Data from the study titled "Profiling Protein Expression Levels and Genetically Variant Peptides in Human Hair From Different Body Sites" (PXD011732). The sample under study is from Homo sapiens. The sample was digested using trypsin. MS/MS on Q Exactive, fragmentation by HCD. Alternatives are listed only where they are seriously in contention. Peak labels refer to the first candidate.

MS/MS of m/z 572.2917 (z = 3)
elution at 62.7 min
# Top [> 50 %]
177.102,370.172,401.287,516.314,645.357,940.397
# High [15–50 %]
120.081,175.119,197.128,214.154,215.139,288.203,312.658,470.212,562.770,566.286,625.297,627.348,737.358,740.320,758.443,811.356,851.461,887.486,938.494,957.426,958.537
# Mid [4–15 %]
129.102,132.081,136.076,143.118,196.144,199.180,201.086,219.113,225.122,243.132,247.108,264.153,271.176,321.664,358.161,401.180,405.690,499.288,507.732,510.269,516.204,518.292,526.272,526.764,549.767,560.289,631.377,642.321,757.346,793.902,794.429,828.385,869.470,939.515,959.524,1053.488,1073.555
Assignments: y1 +R 175.12, y2 +I 288.20, y3 +L 401.29, y4 +N(+0.98) 516.31, y5 +E 645.36, y6 +L 758.44, y7 +E 887.49, y9 +N(+0.98)A 1073.56, y12²⁺ +ERD 737.36, y13²⁺ +L 793.90, b4²⁺ 264.15, b5 +D 642.32, b5²⁺ 321.66, b6 +N(+0.98) 757.35, b7 +A 828.39, b8 +E 957.43, y2-NH3 271.18, y4-NH3 499.29, y5-H2O 627.35, y7-H2O 869.47, b2-NH3 225.12, b4-NH3 510.27, b5-NH3 625.30, b5-H2O²⁺ 312.66, b6-NH3 740.32, b6-H2O²⁺ 370.17, b7-NH3 811.36, b7-H2O²⁺ 405.69, b8-NH3 940.40, b8-H2O²⁺ 470.21, b9-NH3 1053.49, a2 214.15, prec-H2O³⁺ 566.29, int. AE 201.09, int. LE-CO 215.14, int. LE 243.13, int. LEN(+0.98) 358.16, int. ERD 401.18, int. ERDN(+0.98) 516.20
Peptide matches:
1. QLERDN(+0.98)AELEN(+0.98)LIR [98%]
Modifications: deamidation on N6 and deamidation on N11; Order not shown by the fragments: E3-R4